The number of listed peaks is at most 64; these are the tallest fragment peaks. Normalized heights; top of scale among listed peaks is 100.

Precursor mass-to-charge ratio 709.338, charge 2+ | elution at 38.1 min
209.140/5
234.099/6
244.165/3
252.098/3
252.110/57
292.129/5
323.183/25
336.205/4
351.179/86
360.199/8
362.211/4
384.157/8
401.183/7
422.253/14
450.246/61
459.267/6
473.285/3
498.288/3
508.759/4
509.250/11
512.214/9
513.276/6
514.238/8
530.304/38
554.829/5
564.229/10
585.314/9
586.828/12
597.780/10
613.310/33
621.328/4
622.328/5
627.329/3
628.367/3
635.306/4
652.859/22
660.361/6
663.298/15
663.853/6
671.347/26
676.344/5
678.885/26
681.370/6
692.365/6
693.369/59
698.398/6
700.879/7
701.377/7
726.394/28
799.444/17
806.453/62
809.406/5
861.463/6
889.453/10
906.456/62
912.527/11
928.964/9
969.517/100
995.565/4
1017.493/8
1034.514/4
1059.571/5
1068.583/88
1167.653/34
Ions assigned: 244.165 = y(2)+; 621.328 = y(5)+; 809.406 = y(7)+; 906.456 = y(8)+; 1034.514 = y(9)+; 384.157 = b(3)+; 512.214 = b(4)+; 1017.493 = y(9)-NH3+; 508.759 = y(9)-H2O++; 509.250 = y(9)-NH3++
Ranking:
1. YGYQPTSYDVPK: fairly confident, 90%
Cleavages seen: 5 of 11; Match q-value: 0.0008; Measured neutral mass: 1416.661 Da; Residues whose order the peaks leave open: Y1-Y3, T6-S7, Y8-V10, P11-K12
Looks chimeric with: GGHVVYIYGIGQR, charge 2, m/z 709.88; its peaks: 252.110 = b(3)+; 351.179 = b(4)+; 360.199 = y(3)+; 450.246 = b(5)+; 473.285 = y(4)+; 530.304 = y(5)+; 613.310 = b(6)+; 693.369 = y(6)+; 726.394 = b(7)+; 806.453 = y(7)+; 889.453 = b(8)+; 969.517 = y(8)+; 1068.583 = y(9)+; 1167.653 = y(10)+

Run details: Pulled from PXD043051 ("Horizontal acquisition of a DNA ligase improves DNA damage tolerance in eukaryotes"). Taxon: Adineta vaga. Experimental condition: material: whole animal soluble protein extract. Enzyme: trypsin. Data acquired on timsTOF Pro.